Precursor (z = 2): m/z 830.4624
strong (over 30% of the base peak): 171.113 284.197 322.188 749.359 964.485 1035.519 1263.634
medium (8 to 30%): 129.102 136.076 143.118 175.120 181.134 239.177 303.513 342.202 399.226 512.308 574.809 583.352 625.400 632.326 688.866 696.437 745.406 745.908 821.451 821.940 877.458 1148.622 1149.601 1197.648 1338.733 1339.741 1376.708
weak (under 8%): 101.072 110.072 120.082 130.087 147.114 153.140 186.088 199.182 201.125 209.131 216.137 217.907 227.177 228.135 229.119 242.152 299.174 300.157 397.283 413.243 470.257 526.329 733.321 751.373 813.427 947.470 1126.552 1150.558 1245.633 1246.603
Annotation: 175.120 is y1+ +R; 322.188 is y2+ +F; 749.359 is y7+; 877.458 is y8+ +K; 964.485 is y9+ +S; 1035.519 is y10+ +A; 1148.622 is y11+ +L; 574.809 is y11++; 1263.634 is y12+ +D; 632.326 is y12++; 1376.708 is y13+ +I; 688.866 is y13++; 745.406 is y14++ +I; 171.113 is b2+ +AV; 284.197 is b3+ +I; 397.283 is b4+ +I; 512.308 is b5+ +D; 625.400 is b6+ +L; 696.437 is b7+ +A; 1338.733 is b14+; 947.470 is y9-NH3+; 1245.633 is y12-H2O+; 1246.603 is y12-NH3+; 143.118 is a2+; 821.451 is prec-H2O++; 821.940 is prec-NH3++; 199.182 is int(II-CO); 201.125 is int(ID-CO); 216.137 is int(SK); 227.177 is int(II); 229.119 is int(ID); 300.157 is int(DLA); 342.202 is int(IID); 413.243 is int(IDLA); 120.082 is imm. F; 745.908 is y14++ isotope; 1339.741 is b14+ isotope
Assignment: AVIIDLASKPGGTDFR
Confidence: 99%
Modified residues: none
Molecular formula: C74H122N20O23
Precursor error: +6.7 ppm
Cleavages seen: 10 of 15
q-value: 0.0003
Protein match: Dipicolinate synthase subunit DpsA (dpsA, A0ABT6TH50)
Residues whose order the peaks leave open: A1-V2, P10-D14

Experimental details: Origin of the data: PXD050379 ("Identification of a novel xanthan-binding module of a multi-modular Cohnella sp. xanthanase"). In terms of species, the sample is from Cohnella sp. Experimental condition: strain: 56 VKM B-36720; genome: JAZDQE000000000; material: culture supernatant (secretome); extract: in-gel tryptic digest. The digest was prepared with trypsin. Spectra were acquired by HCD fragmentation; the instrument was Q Exactive HF.